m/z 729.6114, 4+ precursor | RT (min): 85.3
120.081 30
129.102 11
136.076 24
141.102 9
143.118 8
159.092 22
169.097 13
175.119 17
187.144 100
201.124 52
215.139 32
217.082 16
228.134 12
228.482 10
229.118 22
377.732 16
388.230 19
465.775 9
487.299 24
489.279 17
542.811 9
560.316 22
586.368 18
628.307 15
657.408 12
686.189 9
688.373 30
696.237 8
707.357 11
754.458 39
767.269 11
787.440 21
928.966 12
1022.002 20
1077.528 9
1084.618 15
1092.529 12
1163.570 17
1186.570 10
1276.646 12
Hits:
1. TLTDISNQWDNTLHLASTYLSHQEK (90%)
Theoretical neutral mass: 2914.4097 Da
Precursor mass error: +2.3 ppm
Share of listed intensity explained: 40%
Bond coverage: 9 of 24
Precursor neutral mass: 2914.416 Da
Ions assigned:
187.144	a2
215.139	b2
136.076	imm(Y)
159.092	imm(W)
1022.002	y17²⁺
1163.570	y10
628.307	y5
928.966	y16²⁺
1276.646	y11
1092.529	y9
129.102	y1-H2O
707.357	y12²⁺
1186.570	y20²⁺
1077.528	y18-NH3²⁺

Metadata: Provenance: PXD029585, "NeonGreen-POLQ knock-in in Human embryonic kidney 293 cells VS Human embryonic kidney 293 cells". The sample under study is from Homo sapiens. Experimental condition: strain: HEK-293T; material: nuclear extract; extract: mNeonGreen-Trap immunoprecipitation. The digesting enzyme was trypsin. Acquisition: HCD on Orbitrap Exploris 480.